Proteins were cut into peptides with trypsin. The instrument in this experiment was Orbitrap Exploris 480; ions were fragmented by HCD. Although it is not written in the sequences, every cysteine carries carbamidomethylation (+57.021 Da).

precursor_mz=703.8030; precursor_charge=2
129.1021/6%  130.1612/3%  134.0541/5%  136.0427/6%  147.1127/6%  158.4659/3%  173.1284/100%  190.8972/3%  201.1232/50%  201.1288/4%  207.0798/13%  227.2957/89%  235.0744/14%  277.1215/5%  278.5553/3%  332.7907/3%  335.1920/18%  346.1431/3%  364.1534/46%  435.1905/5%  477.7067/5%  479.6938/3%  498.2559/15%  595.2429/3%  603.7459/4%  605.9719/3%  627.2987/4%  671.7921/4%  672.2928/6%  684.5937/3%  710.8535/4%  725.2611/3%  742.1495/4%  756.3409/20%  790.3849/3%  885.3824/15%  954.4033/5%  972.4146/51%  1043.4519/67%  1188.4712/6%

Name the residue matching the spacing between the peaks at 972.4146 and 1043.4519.
The spacing of 71.0373 matches alanine (A), whose residue mass is 71.0371.

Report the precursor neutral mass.
The value is 1405.591 Da, the product of (m/z − 1.00728) and 2.

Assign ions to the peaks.
129.1021,y1-H2O+
147.1127,y1+
173.1284,a2+
201.1232,b2+
207.0798,internal M[Dioxidation]A-CO
235.0744,internal M[Dioxidation]A
277.1215,internal LM[Dioxidation]
335.1920,y3+
346.1431,b3-H2O+
364.1534,b3+
435.1905,b4+
477.7067,y8-H2O++
498.2559,y4+
603.7459,y10++
627.2987,y5+
756.3409,y6+
885.3824,y7+
954.4033,y8-H2O+
972.4146,y8+
1043.4519,y9+
1188.4712,y10-H2O+

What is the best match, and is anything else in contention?
1. SLM[Dioxidation]ASEEEYSTK, high, 90%

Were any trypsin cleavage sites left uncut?
Missed sites: 0.

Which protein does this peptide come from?
Isoform 2 of Tropomyosin beta chain (TPM2, P07951-2), residues 206 to 217; the same sequence is also encoded elsewhere (other genes: 1).

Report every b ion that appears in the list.
b2, b3 and b4.